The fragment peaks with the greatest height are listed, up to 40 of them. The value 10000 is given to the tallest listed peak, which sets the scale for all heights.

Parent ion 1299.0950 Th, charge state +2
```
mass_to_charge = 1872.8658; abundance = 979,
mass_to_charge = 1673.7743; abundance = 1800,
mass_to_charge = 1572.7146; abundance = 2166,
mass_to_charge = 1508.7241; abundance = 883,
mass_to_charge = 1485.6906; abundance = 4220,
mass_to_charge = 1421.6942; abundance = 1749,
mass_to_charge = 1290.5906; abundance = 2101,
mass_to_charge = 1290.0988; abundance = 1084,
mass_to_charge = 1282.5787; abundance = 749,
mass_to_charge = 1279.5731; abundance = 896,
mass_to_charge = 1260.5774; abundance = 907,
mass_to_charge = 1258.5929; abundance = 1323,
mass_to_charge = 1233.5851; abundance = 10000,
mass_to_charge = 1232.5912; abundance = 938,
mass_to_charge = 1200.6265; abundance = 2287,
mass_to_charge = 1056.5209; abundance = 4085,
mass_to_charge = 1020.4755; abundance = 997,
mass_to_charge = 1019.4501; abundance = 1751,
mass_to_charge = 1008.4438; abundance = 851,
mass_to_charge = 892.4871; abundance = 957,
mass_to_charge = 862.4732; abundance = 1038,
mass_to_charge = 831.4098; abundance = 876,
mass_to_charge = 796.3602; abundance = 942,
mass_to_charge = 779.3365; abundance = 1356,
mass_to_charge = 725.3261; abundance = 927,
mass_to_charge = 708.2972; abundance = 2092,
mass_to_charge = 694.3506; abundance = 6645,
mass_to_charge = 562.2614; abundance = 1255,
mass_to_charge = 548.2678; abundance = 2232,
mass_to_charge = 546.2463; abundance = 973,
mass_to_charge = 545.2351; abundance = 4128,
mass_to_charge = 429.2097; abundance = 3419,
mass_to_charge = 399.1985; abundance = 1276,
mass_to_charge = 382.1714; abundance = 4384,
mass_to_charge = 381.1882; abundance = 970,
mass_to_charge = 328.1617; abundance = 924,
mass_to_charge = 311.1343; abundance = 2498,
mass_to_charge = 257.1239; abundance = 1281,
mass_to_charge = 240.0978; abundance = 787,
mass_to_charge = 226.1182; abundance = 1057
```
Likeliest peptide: QQAAYYAQTSPQGM[+15.9949]PQHPPAPQGQ (prob. 0.99)
Chemical formula: C112H165N33O37S
Monoisotopic mass: 2596.1765 Da
Explained intensity: 70%
Bonds covered: 14 of 23
Source protein: Far upstream element-binding protein 1 (FUBP1, Q96AE4)
Protein positions: 621-644
Observed mass: 2596.175 Da
Fragment ions: 226.1182 = PQ internal; 240.0978 = b2-17; 257.1239 = b2; 311.1343 = b3-17; 328.1617 = b3; 381.1882 = b4-18; 382.1714 = b4-17; 399.1985 = b4; 429.2097 = y4; 545.2351 = b5-17; 562.2614 = b5; 694.3506 = y7; 708.2972 = b6-17; 725.3261 = b6; 779.3365 = b7-17; 796.3602 = b7; 831.4098 = y8; 1008.4438 = b9-17; 1056.5209 = y10; 1260.5774 = y12; 1290.0988 = parent-18^2; 1290.5906 = parent-17^2; 1421.6942 = y14-64; 1485.6906 = y14; 1508.7241 = y15-64; 1572.7146 = y15; 1673.7743 = y16; 1872.8658 = y18

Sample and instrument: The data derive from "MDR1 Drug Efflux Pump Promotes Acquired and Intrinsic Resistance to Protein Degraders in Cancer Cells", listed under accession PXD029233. Species of origin: Homo sapiens. Cells lysed in HEPES/4% SDS; LysC and trypsin digestion; C18 and PGC cleanup; label-free nanoLC on a 50 cm C18 column with a 305 min gradient; Q Exactive or Q Exactive Plus, top-15 data-dependent acquisition. The sample: strain: SUM159; material: cancer cells; resistance: MZ1-resistant; extract: total proteome. Protease used: trypsin. The peptide ions were fragmented by HCD.